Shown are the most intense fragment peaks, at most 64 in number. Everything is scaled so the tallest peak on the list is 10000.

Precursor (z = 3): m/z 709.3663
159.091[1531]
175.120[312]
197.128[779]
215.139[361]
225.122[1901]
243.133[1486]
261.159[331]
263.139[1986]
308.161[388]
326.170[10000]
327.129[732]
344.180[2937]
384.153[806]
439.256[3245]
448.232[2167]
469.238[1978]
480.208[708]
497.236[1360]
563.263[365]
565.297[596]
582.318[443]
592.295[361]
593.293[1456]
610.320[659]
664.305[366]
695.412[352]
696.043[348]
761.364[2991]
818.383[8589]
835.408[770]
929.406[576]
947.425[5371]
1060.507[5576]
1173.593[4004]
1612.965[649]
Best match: [Acetyl]-SLTIPDNGLLLEGPTDMAAR, 99%
Modifications: acetylation on the N-terminus
Chemical formula: C91H152N24O32S
Calculated mass: 2125.0725 Da
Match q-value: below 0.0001
Taxon: Sordaria macrospora
Measured neutral mass: 2125.077 Da
Peak labels:
159.091[1531] <?>
175.120[312] <y1>
197.128[779] <?>
215.139[361] <a2>
225.122[1901] <b2-18>
243.133[1486] <b2>
261.159[331] <?>
263.139[1986] <?>
308.161[388] <?>
326.170[10000] <b3-18>
327.129[732] <internal-PDN>
344.180[2937] <b3>
384.153[806] <internal-PDNG>
439.256[3245] <b4-18>
448.232[2167] <y4>
469.238[1978] <?>
480.208[708] <?>
497.236[1360] <internal-PDNGL>
563.263[365] <y5>
565.297[596] <?>
582.318[443] <?>
592.295[361] <?>
593.293[1456] <?>
610.320[659] <internal-PDNGLL>
664.305[366] <y6>
695.412[352] <?>
696.043[348] <?>
761.364[2991] <y7>
818.383[8589] <y8>
835.408[770] <y16^2>
929.406[576] <y9-18>
947.425[5371] <y9>
1060.507[5576] <y10>
1173.593[4004] <y11>
1612.965[649] <?>

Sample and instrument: This sample is of Sordaria macrospora origin. The sample: strain: R19027 (wild type); genotype: wild type; genome: PRJNA391581; material: mycelium; time: 7 days; medium: BMM liquid medium; method: trypsin digestion, pH 8. Proteins were digested with trypsin.